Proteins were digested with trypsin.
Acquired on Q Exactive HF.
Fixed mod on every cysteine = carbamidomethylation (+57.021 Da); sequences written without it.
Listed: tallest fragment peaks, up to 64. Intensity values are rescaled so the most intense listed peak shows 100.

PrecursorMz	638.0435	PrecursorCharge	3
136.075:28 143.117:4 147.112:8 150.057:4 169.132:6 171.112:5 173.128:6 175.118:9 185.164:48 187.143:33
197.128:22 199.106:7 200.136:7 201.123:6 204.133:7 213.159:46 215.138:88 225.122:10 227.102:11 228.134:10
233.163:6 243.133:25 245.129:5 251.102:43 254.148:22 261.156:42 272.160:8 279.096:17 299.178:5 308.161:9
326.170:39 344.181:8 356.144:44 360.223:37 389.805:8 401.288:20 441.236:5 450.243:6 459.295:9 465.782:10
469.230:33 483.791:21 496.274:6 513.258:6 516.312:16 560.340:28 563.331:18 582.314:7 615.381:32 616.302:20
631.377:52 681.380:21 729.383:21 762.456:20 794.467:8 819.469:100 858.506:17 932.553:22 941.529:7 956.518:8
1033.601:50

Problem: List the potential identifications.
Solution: LVLPEELFLNIATVVGGK
P(correct): 99%

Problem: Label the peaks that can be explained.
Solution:
ion	m/z
y7	631.377
a2	185.164
b2	213.159
internal PEE	356.144
y3	261.156
y4	360.223
internal LPEE	469.230
y6	560.340
b6	681.380
internal PEELFL	729.383
y9	858.506
y5	459.295
y6-17(2+)	272.160
y1	147.112
b7	794.467
y2	204.133
b8	941.529
Another precursor seems to contribute: EITLGFVDLLR, 2+, precursor 638.37. Ions: y1 175.118, b2 243.133, b3 344.181, y3 401.288, y4 516.312, y5 615.381, y7 819.469, y8 932.553, y9 1033.601